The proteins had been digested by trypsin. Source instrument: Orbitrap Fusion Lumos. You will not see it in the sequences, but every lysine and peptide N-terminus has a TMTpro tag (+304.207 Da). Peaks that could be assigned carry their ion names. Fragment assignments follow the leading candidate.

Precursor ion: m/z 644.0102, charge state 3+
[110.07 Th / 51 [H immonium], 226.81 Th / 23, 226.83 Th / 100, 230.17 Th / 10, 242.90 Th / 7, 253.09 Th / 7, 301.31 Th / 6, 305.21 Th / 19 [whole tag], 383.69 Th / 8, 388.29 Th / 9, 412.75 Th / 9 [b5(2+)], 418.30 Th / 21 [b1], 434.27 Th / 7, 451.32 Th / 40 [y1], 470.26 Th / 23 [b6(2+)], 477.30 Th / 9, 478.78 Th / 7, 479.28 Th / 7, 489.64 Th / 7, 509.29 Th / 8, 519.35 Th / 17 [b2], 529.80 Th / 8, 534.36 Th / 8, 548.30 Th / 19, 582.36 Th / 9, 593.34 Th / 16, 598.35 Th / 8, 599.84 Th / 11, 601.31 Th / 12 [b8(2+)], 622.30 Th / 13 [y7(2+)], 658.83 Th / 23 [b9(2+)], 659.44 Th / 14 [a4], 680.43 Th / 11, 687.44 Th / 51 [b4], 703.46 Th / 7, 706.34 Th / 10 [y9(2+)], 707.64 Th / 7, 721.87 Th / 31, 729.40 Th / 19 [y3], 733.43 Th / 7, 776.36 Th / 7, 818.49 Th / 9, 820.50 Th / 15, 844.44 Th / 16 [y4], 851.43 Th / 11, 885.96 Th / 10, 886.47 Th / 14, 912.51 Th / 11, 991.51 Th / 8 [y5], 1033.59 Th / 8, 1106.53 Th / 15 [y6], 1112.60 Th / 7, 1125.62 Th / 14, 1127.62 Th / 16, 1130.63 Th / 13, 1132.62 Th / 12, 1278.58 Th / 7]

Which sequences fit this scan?
ITPAHDFN[Deamidated]DYK
Conf.: 0.99
Alternatives: none found

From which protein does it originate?
Valine--tRNA ligase (valS, Q6MQK8), residues 277 to 287.